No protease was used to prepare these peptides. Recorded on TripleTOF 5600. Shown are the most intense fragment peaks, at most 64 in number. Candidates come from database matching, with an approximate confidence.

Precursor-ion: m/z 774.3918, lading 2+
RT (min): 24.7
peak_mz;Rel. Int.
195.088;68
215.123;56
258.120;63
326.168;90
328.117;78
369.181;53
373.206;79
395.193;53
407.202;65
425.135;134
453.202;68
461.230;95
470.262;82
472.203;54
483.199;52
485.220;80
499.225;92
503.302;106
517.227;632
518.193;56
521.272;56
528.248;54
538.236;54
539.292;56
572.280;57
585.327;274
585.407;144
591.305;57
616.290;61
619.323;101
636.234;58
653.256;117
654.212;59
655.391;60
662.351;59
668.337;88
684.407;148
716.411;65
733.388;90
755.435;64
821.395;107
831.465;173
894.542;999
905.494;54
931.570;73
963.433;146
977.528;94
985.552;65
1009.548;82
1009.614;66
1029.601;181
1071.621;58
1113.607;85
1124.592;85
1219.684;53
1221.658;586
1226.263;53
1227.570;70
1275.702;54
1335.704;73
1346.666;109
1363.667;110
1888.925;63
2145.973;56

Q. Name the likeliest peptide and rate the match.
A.
#1 DPNPDDPLVPEIAR (confident)

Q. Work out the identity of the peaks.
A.
894.542 → y8
1221.658 → y11
585.327 → y5
684.407 → y6
963.433 → b9
326.168 → internal DPL
668.337 → y12^2+
1124.592 → y10
1009.548 → y9
470.262 → y4-H2O
328.117 → internal PDD
1335.704 → y12
654.212 → b6
636.234 → b6-H2O

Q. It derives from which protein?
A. Ubiquitin-conjugating enzyme E2 D2 (UBE2D2, P62837), residues 112 to 125; it is shared, with other genes numbering 1.